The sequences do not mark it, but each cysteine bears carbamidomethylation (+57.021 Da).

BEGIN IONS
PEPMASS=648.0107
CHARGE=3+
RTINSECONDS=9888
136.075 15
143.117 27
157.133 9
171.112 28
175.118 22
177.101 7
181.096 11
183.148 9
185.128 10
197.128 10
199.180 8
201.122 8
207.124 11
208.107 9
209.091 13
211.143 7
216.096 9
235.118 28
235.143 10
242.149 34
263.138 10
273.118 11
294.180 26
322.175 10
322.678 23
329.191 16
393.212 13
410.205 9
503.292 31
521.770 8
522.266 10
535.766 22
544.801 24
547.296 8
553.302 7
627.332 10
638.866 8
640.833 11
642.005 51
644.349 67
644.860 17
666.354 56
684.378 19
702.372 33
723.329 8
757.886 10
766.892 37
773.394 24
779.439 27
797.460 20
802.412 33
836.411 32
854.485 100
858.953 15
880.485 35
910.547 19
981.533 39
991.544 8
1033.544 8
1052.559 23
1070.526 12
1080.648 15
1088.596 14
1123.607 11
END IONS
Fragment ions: 157.13: LA-CO internal, 175.12: y1, 183.15: PL-CO internal, 185.13: LA internal, 201.12: SL internal, 207.12: PH-CO internal, 208.11: b2-H2O, 209.09: b2-NH3, 211.14: PL internal, 235.12: PH internal, 322.18: b3-NH3, 322.68: y6++, 393.21: b4-NH3, 535.77: b10-H2O++, 544.80: y10++, 547.30: y5, 640.83: b12-H2O++, 642.01: precursor-H2O+++, 644.35: y6, 644.86: y12++, 702.37: y13++, 723.33: b7-H2O, 757.89: y14-H2O++, 766.89: y14++, 802.41: y15++, 836.41: b8-H2O, 854.49: y8, 858.95: y16++, 991.54: y9, 1070.53: b10-H2O, 1088.60: y10
Match: QPLAEDSLPHPLPPAGFR (almost certain)
Modified residues: none; Monoisotopic mass: 1941.0108 Da; Explained intensity: 53%; Observed mass: 1941.010 Da

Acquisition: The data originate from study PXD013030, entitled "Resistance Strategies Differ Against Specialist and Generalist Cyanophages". Protease: trypsin. Instrument = Q Exactive; fragmentation = HCD.